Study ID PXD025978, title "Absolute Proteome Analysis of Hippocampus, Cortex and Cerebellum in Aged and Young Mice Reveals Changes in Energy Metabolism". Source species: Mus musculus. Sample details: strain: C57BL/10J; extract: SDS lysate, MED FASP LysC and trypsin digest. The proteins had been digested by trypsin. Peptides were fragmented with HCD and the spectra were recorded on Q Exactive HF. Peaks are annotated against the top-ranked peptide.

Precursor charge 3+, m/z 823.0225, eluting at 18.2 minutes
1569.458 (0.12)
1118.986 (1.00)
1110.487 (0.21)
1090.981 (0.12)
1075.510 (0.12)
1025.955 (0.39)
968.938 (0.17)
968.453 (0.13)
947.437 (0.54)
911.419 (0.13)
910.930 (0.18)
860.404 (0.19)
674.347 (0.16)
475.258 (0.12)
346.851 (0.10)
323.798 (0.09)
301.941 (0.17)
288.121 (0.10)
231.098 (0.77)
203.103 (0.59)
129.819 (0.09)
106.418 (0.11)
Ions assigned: 475.26 (y5), 674.35 (y7 +AQ), 860.40 (y9 +GE), 947.44 (y10 +S), 1075.51 (y11 +Q), 910.93 (y18++), 968.45 (y19++ +D), 1025.96 (y20++ +D), 1118.99 (y22++ +GE), 231.10 (b2 +TE), 288.12 (b3 +G), 1110.49 (y22-NH3++), 203.10 (a2)
Possible sequences:
1. TEGEDDGQRSSTEQSGEAQGEAAK: 90%
Calculated mass: 2466.0379 Da | Precursor error: +3.2 ppm | Bond coverage: 10 of 23 | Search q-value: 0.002 | Species: Mus musculus | Residues whose order the peaks leave open: T1-E2, G7-E13, G16-E17, A18-Q19, G20-K24